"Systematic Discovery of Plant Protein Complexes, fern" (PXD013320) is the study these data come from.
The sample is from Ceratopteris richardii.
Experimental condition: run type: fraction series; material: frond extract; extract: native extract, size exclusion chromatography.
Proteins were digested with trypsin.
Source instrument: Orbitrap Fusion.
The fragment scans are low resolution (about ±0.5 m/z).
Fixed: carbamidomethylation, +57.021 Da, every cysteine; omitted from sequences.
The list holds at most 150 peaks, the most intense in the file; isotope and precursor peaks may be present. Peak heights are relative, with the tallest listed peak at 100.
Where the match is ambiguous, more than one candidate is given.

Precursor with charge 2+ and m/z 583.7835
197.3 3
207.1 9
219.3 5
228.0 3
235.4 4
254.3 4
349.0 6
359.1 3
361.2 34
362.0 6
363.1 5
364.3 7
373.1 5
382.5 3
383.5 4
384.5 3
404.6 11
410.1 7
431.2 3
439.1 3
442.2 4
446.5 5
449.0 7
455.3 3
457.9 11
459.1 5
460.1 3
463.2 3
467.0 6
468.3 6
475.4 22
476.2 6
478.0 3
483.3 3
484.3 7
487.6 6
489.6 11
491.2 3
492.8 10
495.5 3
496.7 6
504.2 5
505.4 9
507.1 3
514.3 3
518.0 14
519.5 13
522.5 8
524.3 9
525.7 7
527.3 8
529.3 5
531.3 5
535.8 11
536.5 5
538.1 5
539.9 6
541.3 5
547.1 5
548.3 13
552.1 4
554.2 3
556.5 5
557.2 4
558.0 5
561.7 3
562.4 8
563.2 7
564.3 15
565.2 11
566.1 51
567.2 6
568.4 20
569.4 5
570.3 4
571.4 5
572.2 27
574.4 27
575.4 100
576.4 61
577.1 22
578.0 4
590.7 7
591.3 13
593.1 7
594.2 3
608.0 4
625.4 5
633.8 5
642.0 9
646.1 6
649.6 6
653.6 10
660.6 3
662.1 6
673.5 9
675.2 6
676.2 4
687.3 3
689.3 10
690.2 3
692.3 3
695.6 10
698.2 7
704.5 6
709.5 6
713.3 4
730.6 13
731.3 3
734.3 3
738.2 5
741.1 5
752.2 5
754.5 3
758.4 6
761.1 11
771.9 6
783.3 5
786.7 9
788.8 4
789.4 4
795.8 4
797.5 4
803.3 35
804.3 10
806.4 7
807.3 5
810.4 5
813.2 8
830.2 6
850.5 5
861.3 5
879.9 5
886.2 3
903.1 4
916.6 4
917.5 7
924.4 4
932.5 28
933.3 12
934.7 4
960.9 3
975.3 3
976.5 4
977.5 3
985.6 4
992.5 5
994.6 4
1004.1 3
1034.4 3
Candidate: SFENLTNWR
Confidence: 0.99
Elemental formula: C52H75N15O16
Calculated monoisotopic mass: 1165.5516 Da
Precursor mass error: +0.7 ppm
Share of listed intensity explained: 19%
Cleavages seen: 7 of 8
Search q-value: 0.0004
Protein match: Uncharacterized protein (KP509_20G031900, A0A8T2SI32)
Order not shown by the fragments: S1-F2
Annotation:
mz,ion
803.3,y6
361.2,y2
932.5,y7
574.4,b5-NH3
475.4,y3
591.3,b5
933.3,y7 13C
804.3,y6 13C
689.3,y5
207.1,a2
806.4,b7
362.0,y2 13C
476.2,y3 13C
992.5,b8
690.2,y5 13C
692.3,b6